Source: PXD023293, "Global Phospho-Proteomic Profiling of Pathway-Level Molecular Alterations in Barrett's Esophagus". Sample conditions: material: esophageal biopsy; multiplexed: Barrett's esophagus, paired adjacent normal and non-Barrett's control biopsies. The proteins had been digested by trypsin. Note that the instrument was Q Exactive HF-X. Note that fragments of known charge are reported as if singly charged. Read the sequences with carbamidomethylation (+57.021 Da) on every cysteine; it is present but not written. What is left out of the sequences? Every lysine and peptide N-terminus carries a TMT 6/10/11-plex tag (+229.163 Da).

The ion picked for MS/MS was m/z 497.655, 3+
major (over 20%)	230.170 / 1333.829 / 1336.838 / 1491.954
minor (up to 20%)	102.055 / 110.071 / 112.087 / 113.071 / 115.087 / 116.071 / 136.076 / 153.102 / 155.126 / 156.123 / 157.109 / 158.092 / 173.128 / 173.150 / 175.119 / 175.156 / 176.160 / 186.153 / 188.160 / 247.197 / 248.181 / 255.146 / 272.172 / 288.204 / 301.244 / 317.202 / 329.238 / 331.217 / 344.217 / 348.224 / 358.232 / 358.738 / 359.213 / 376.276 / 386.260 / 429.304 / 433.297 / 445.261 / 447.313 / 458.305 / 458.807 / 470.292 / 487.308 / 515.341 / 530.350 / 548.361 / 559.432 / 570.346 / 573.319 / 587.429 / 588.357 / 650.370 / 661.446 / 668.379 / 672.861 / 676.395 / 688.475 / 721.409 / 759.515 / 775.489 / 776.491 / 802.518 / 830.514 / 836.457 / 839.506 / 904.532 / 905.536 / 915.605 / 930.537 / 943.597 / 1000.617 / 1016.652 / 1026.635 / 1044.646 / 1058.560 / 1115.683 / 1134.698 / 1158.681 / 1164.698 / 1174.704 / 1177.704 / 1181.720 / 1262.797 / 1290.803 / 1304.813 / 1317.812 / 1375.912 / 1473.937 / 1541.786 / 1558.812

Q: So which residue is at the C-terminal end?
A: Lysine (K).

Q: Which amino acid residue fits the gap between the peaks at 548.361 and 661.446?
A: gap=113.085; residue=leucine or isoleucine (L/I); residue mass=113.084

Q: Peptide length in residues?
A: 7 residues.

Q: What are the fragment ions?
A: 376.276 = y(1), 447.313 = y(2), 548.361 = y(3), 661.446 = y(4), 775.489 = y(5), 904.532 = y(6), 587.429 = b(1), 358.738 = b(2)++, 830.514 = b(3), 943.597 = b(4), 1044.646 = b(5), 1115.683 = b(6), 429.304 = y(2)-H2O, 530.350 = y(3)-H2O, 1026.635 = b(5)-H2O, 559.432 = a(1), 688.475 = a(2), 802.518 = a(3), 915.605 = a(4), 1016.652 = a(5), 102.055 = E immonium, 230.170 = cleaved tag

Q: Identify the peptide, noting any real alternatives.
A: KENITAK
Estimated probability: 99%

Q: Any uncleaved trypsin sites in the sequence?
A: After K1; 1 in total.

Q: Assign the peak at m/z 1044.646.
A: m/z 1044.646: b(5), the first 5 residues (KENIT), charge 1+.

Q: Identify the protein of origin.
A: Sickle tail protein homolog (KIAA1217, Q5T5P2), residues 1076 to 1082.